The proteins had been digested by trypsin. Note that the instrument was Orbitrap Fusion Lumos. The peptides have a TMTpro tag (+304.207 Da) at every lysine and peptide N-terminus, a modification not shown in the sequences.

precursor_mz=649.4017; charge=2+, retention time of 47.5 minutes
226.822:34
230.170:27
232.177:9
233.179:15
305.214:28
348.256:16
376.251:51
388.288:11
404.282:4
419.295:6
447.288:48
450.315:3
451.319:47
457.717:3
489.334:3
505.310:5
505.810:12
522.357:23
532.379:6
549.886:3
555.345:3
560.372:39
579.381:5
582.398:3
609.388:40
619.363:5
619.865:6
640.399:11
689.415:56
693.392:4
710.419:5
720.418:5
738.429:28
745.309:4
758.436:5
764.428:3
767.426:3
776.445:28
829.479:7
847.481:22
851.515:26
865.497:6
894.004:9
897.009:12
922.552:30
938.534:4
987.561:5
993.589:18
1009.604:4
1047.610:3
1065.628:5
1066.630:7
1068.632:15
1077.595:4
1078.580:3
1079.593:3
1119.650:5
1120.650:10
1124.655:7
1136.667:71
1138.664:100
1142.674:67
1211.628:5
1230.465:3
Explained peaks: 451.319 -> y1, 522.357 -> y2, 609.388 -> y3, 738.429 -> y4, 851.515 -> y5, 922.552 -> y6, 376.251 -> b1, 447.288 -> b2, 560.372 -> b3, 689.415 -> b4, 776.445 -> b5, 847.481 -> b6, 720.418 -> y4-H2O, 758.436 -> b5-H2O, 829.479 -> b6-H2O, 348.256 -> a1, 419.295 -> a2, 532.379 -> a3, 640.399 -> parent-H2O(2+), 305.214 -> intact tag
Top candidate: AALESAK
Posterior probability: 99%
Chemical formula: C45[13C]14H102N10[15N]4O17
Calculated monoisotopic mass: 1296.7898 Da
Precursor error: -0.8 ppm
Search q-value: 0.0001
Precursor neutral mass: 1296.789 Da
Residues the ladder does not order: none